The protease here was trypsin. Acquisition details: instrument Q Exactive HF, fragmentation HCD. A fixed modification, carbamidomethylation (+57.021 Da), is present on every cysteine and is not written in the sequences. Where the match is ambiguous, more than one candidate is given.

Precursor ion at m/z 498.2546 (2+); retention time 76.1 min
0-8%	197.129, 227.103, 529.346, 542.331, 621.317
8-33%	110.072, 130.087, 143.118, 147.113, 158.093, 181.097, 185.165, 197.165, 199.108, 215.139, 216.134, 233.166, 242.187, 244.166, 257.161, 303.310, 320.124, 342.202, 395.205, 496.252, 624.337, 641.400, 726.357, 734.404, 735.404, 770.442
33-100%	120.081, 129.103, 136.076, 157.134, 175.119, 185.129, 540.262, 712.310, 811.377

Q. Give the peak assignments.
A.
| m/z | ion |
|---|---|
| 120.08 | immonium F |
| 157.13 | a2 |
| 158.09 | y1-NH3 |
| 175.12 | y1 |
| 185.13 | b2 |
| 320.12 | GDF internal |
| 540.26 | y4 |
| 712.31 | y6 |
| 811.38 | y7 |

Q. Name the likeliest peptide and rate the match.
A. ALVGDFMSR (confidence 0.98)

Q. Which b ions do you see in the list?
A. b2.

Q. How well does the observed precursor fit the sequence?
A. A theoretical m/z of 498.2526 puts the error at +4.1 ppm.

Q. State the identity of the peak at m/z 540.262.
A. m/z 540.262 corresponds to y4, i.e. the last 4 residues (FMSR), charge 1+.

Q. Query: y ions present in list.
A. y1, y4, y6 and y7.